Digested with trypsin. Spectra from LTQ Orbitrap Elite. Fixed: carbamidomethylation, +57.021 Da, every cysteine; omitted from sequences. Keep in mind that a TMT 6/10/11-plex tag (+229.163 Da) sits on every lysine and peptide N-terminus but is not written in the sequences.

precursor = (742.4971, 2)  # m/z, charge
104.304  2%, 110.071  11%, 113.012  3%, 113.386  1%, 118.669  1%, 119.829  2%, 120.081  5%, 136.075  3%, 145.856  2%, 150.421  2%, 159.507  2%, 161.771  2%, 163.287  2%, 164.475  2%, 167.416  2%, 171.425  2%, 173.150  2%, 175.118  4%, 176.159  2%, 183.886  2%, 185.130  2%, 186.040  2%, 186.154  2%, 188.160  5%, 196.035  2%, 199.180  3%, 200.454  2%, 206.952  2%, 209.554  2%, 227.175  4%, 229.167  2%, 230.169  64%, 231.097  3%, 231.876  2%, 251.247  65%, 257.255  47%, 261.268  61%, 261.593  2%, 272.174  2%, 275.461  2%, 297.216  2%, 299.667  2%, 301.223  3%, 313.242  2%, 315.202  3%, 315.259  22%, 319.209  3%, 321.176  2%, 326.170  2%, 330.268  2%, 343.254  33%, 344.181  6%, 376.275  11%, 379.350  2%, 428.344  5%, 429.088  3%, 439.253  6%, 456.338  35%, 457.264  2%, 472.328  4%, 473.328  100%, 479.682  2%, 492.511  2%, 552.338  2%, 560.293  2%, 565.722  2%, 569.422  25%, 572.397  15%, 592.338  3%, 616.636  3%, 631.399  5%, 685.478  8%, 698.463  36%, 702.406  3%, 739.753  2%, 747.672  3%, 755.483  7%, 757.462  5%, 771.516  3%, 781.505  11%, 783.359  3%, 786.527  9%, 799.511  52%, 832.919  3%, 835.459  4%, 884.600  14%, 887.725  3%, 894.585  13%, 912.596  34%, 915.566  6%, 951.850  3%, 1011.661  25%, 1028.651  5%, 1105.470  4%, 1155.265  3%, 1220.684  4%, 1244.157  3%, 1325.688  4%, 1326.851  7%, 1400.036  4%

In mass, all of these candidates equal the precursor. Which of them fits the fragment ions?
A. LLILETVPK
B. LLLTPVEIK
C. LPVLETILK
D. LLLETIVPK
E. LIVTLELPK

LLLETIVPK, candidate D. Count of matched b and y ions: 10 for A, 6 for B, 3 for C, 14 for D and 6 for E.

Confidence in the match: near certain, 99%
Labelled peaks:
int. LL-CO	199.18
int. LL	227.18
whole tag	230.17
int. ET	231.10
a1	315.26
int. LET-H2O	326.17
b1	343.25
int. LET	344.18
y1	376.28
a2	428.34
b2	456.34
int. LLET	457.26
y2	473.33
b3	569.42
y3	572.40
y4	685.48
b4	698.46
a5	771.52
b5-H2O	781.51
y5	786.53
b5	799.51
a6	884.60
b6-H2O	894.59
b6	912.60
y6	915.57
b7	1011.66
y7	1028.65